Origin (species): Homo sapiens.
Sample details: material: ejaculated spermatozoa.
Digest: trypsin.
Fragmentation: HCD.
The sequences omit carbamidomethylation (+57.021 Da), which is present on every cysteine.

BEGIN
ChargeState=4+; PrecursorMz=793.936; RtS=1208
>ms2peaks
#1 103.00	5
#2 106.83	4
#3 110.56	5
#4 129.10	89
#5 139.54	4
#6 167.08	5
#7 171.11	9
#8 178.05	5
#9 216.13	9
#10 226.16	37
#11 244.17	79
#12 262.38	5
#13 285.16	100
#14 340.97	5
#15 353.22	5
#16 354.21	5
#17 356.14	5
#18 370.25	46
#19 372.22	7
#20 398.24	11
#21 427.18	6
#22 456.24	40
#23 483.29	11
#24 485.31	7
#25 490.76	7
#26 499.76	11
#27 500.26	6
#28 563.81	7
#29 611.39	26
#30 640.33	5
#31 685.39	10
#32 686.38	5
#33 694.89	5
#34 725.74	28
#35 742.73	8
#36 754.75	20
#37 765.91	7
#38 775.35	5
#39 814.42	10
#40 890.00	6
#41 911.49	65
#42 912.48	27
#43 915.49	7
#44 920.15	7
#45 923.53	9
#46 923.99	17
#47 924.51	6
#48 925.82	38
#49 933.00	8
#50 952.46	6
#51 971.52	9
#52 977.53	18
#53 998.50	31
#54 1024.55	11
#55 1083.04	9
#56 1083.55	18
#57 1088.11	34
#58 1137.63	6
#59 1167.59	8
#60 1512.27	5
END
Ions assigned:
b3+ 285.16
y1-H2O+ 129.10
y2+ 244.17
y8+ 911.49
a4+ 370.25
y8++ 456.24
y26+++ 925.82
y2-H2O+ 226.16
b21++ 1088.11
y9+ 998.50
b21+++ 725.74
PKASVK internal 611.39
b22+++ 754.75
y20++ M+1 1083.55
b18++ 923.99
b4+ 398.24
y9++ 499.76
PKASV internal 483.29
y7+ 814.42
y6+ 685.39
SK internal 216.13
b2+ 171.11
y20++ 1083.04
y3+ 372.22
y10++ 563.81
y9-H2O++ 490.76
y4+ 485.31
b18-NH3++ 915.49
y14+++ 500.26
PEEA internal 427.18
PKEGDI internal 640.33
y3-H2O+ 354.21
PEE internal 356.14
Sequence: LGNIPKASVKPSQPKEGDISKSPEEAIQPK (probable)
Molecular formula: C139H234N38O46
Explained intensity: 80%
Bond coverage: 14 of 29
Protein: Thioredoxin domain-containing protein 2 (TXNDC2, Q86VQ3)
Protein's organism: Homo sapiens
Observed mass: 3171.715 Da
Residues whose order the peaks leave open: L1-G2, P5-K10, P11-E16, G17-D18, I19-S20, E25-A26, P29-K30